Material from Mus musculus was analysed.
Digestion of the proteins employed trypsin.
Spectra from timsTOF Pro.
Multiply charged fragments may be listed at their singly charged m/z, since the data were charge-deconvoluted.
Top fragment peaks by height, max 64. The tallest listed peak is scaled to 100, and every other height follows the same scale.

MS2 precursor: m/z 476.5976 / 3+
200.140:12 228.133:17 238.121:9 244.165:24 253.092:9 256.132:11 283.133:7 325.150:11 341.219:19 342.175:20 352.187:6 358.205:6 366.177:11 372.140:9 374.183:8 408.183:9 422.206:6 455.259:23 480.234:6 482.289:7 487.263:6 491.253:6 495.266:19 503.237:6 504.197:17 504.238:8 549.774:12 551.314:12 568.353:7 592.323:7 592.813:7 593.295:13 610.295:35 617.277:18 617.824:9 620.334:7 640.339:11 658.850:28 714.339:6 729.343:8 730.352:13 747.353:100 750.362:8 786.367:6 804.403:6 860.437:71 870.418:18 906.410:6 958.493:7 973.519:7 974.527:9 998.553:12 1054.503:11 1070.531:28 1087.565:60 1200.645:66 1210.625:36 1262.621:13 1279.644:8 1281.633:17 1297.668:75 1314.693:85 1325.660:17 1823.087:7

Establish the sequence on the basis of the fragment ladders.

A neutral mass of 1426.771 Da follows from the precursor at m/z 476.5976 with charge 3+.

y ladder, read from the C-terminal end, beginning with water plus a proton (19.018):
y2 244.165: +225.147 = tentatively K + P, order unknown
y3 358.205: +114.040 = N
y4 495.266: +137.061 = H
y5 610.295: +115.029 = D
y6 747.353: +137.058 = H
y7 860.437: +113.084 = L/I
y8 973.519: +113.082 = L/I
y9 1087.565: +114.046 = N
y10 1200.645: +113.080 = L/I
y11 1314.693: +114.048 = N
Remainder from the last y ion to MH+: 113.09 = L/I

Reading the b ions from the N-terminus, with a proton (1.007) as the start:
b2 228.133: +227.126 = tentatively A + R, or L/I + N, or Q + V, order unknown
b3 341.219: +113.086 = L/I
b4 455.259: +114.040 = N
b5 568.353: +113.094 = L/I

These steps get as far as LNLNLLHDHN<225.147>, leaving the gaps open. L stands for leucine or isoleucine, which have the same mass.

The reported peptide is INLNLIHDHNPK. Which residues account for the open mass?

PK weighs 225.148, for the gap of 225.147.
Total: 1426.768 Da calculated, 1426.771 Da from the precursor.

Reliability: 0.99
Peak labels: y2 (244.165) | y3 (358.205) | y4 (495.266) | y5 (610.295) | y6 (747.353) | y6++ (374.183) | y7 (860.437) | y8 (973.519) | y8++ (487.263) | y9 (1087.565) | y10 (1200.645) | y11 (1314.693) | b2 (228.133) | b3 (341.219) | b4 (455.259) | b5 (568.353) | b10++ (592.813) | y6-H2O (729.343) | y7-NH3++ (422.206) | y9-NH3 (1070.531) | y10-NH3++ (592.323) | y11-NH3 (1297.668) | b5-NH3 (551.314) | a2 (200.140) | HD internal (253.092) | NLN internal (342.175) | IHD internal (366.177) | IHDH internal (503.237) | HDHN internal (504.197)